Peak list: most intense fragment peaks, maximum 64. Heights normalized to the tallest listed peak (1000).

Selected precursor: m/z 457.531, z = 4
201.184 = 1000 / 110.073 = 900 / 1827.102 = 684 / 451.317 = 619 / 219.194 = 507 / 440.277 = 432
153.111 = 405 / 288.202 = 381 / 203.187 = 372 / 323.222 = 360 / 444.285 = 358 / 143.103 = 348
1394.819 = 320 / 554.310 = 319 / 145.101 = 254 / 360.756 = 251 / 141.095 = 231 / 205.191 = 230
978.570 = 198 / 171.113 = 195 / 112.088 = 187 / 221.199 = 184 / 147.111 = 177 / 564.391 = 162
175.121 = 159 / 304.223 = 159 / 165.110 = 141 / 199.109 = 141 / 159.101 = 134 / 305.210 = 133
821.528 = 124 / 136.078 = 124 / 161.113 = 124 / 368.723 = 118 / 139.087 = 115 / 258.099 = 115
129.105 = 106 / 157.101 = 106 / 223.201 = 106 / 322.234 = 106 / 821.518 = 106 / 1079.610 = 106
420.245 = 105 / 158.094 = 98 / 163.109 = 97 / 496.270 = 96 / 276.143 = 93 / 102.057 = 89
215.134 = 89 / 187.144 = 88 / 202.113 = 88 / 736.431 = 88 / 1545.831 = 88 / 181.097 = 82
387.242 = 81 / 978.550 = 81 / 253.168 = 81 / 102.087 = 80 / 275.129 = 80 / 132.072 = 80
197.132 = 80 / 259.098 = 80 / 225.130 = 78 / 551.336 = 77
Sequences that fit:
- [+304.2054]-RFQLEELRK[+304.2054]: strong
Mods: an iTRAQ 8-plex tag on the N-terminus and an iTRAQ 8-plex tag on K9 | Formula: C68[13C]14H139N23[15N]2O21 | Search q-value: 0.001 | Protein's organism: Homo sapiens | Observed mass: 1826.095 Da
Peak identities:
mz,ion
112.088,Imm-R-17
305.210,tag ion
360.756,y3^2
368.723,b3^2
451.317,y1
554.310,b6^2
736.431,b3
978.570,b5
1827.102,parent

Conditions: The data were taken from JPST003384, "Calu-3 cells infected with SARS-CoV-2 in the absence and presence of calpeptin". Source organism: Homo sapiens. Sample conditions: strain: Calu-3; material: cells. Proteolysis: trypsin. The measurements were made on TripleTOF 5600.